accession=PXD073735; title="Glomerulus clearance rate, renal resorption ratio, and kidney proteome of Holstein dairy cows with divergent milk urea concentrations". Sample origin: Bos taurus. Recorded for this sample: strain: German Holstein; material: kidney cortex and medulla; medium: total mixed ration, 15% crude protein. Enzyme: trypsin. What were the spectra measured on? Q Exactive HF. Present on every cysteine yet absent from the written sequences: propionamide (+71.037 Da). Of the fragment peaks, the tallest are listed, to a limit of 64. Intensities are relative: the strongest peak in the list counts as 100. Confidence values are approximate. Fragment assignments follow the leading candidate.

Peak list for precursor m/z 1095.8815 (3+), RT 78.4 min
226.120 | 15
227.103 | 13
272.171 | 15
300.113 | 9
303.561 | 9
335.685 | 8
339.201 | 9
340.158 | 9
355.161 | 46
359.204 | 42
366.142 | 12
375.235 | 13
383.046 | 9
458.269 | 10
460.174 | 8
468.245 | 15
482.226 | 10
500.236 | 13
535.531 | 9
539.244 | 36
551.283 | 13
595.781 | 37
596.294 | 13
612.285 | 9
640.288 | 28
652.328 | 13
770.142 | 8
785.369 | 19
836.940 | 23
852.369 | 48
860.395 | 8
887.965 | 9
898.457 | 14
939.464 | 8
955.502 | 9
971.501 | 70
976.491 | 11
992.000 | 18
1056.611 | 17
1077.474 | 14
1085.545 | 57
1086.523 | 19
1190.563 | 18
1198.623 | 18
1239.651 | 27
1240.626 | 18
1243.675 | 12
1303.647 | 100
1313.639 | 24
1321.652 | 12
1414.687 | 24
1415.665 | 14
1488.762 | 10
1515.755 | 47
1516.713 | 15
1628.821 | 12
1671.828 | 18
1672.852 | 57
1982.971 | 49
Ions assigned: y2+ (272.17), y3+ (359.20), y4+ (458.27), y8+ (971.50), y9+ (1085.55), y10+ (1198.62), y11+ (1313.64), y12+ (1414.69), y13+ (1515.76), y14+ (1628.82), y17+ (1982.97), y17++ (992.00), b5+ (640.29), b7+ (852.37), b9+ (1077.47), b9++ (539.24), b10+ (1190.56), b10++ (595.78), b11+ (1303.65), b11++ (652.33), b11-CH4SO+ (1239.65), internal PQ (226.12), internal PE (227.10), internal PQL (339.20), internal PEQ (355.16), internal IPEQ (468.25), internal PDPQL (551.28)
Candidate: M[Oxidation]QHLNPDPQLIPEQITTDINPECLVSPR - 99%
Modified residues: oxidation on M1 | Precursor mass error: +1.7 ppm | Bonds covered: 15 of 27 | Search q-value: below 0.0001 | Protein match: FERM domain containing kindlin 2 (FERMT2, A0AAA9SXS5) | Residues: 519-546 | Taxon: Bos taurus | Measured neutral mass: 3284.623 Da